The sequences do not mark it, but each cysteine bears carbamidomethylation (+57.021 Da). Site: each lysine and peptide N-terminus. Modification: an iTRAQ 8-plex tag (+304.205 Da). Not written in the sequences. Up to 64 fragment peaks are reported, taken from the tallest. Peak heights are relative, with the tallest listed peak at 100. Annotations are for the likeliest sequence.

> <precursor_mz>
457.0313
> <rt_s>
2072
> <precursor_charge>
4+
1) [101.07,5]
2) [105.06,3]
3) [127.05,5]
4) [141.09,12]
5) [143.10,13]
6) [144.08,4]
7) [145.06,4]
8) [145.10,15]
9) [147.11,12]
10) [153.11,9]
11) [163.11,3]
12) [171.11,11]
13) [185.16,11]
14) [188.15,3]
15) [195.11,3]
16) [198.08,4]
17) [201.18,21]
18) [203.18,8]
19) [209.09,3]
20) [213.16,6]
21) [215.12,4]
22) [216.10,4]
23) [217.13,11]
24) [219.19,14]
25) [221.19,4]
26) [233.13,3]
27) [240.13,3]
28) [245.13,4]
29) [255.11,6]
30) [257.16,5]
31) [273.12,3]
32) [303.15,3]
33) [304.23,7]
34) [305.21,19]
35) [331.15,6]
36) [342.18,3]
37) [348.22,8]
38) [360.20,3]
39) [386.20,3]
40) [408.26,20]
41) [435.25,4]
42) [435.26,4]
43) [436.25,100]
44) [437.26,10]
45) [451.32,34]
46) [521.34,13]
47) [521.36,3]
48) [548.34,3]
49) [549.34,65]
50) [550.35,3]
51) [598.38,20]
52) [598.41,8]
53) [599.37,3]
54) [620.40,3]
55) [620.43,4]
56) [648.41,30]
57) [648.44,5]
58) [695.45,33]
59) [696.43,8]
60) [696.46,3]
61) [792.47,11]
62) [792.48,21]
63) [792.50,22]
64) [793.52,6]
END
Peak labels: y1+ +K 451.32, y2+ +F 598.38, y3+ +P 695.45, y3++ 348.22, y4+ +P 792.50, b1+ +M 436.25, b2+ +L 549.34, b3+ +V 648.41, a1+ 408.26, a2+ 521.34, a3+ 620.40, internal LV-CO 185.16, internal PP 195.11, internal LV 213.16, internal SQ 216.10, internal GSQ-H2O 255.11, internal GSQ 273.12, internal PPF 342.18, internal IGSQ 386.20, tag ion 305.21
Leading candidate: MLVIGSQPPFK
ID confidence: confident, 99%
Modified residues: only the fixed ones; Monoisotopic mass: 1824.0793 Da; Intensity explained: 58%; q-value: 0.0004; Precursor neutral mass: 1824.096 Da; Order not shown by the fragments: I4-Q7

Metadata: The analysed material came from Arachis hypogaea. Conditions of this sample: run type: fraction series; material: shell; extract: high-pH reversed-phase peptide fraction; itraq channels: mixed treatment conditions. Enzyme: trypsin. Source instrument: TripleTOF 5600.